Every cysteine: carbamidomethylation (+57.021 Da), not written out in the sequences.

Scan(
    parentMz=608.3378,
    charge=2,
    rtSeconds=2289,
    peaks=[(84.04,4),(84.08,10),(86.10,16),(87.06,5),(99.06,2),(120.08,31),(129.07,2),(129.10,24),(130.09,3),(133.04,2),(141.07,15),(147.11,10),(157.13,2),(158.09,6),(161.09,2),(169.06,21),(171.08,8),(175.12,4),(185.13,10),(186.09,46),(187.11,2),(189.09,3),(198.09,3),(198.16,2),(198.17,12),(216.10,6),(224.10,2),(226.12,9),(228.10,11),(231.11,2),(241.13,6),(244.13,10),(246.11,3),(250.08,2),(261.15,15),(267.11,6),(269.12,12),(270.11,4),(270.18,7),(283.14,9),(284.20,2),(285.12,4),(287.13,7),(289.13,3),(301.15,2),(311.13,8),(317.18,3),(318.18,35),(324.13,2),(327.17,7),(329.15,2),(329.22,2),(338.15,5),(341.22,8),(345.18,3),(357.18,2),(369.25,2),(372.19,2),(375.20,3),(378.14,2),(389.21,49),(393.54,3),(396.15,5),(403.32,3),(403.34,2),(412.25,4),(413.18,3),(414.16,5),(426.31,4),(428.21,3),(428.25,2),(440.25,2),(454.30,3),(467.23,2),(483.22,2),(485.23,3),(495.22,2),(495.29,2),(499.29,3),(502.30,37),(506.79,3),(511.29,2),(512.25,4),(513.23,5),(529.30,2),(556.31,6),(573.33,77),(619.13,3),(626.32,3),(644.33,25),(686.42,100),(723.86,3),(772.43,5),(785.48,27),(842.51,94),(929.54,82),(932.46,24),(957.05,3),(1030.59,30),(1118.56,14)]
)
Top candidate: ANTSGVIALAGNK (prob. 99%)
Elemental formula: C51H90N16O18
Theoretical neutral mass: 1214.6619 Da
Matched intensity: 74%
Peak labels: 84.08 imm K-NH3 | 86.10 imm L/I | 87.06 imm N | 129.10 y1-H2O | 130.09 y1-NH3 | 147.11 y1 | 157.13 int IA-CO | 158.09 a2 | 161.09 int TS-CO | 169.06 b2-NH3 | 171.08 int TS-H2O | 185.13 int IA | 186.09 b2 | 189.09 int TS | 198.09 int NT-H2O | 216.10 int NT | 228.10 int TSG-H2O | 244.13 y2-NH3 | 246.11 int TSG | 261.15 y2 | 269.12 b3-H2O | 270.11 b3-NH3 | 270.18 int GVI | 284.20 int VIA | 287.13 b3 | 301.15 y3-NH3 | 318.18 y3 | 341.22 int GVIA | 345.18 int TSGV | 369.25 int IALA | 372.19 y4-NH3 | 389.21 y4 | 413.18 b5-H2O | 414.16 b5-NH3 | 502.30 y5 | 506.79 y11-H2O++ | 512.25 b6-H2O | 513.23 b6-NH3 | 556.31 y6-NH3 | 573.33 y6 | 626.32 b7-NH3 | 686.42 y7 | 785.48 y8 | 842.51 y9 | 929.54 y10 | 1030.59 y11
Probably co-isolated: AGFTGDGVSVCKPESVGR [z=3] - 129.07 b2 | 175.12 y1 | 644.33 y6 | 772.43 y7 | 932.46 y8 | 1118.56 y10

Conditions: Sample species: Schistosoma mansoni. Dissected worm fragments were sonicated, denatured with RapiGest, reduced, alkylated and trypsin-digested; 700 ng of peptides per run were separated over a 90 min gradient on a Q Exactive HF in positive mode with Top16 DDA. Conditions of this sample: material: esophageal fragment of adult worm; time: adult, 45 days after mouse infection. Cleaved with trypsin. Spectrometer: Q Exactive HF.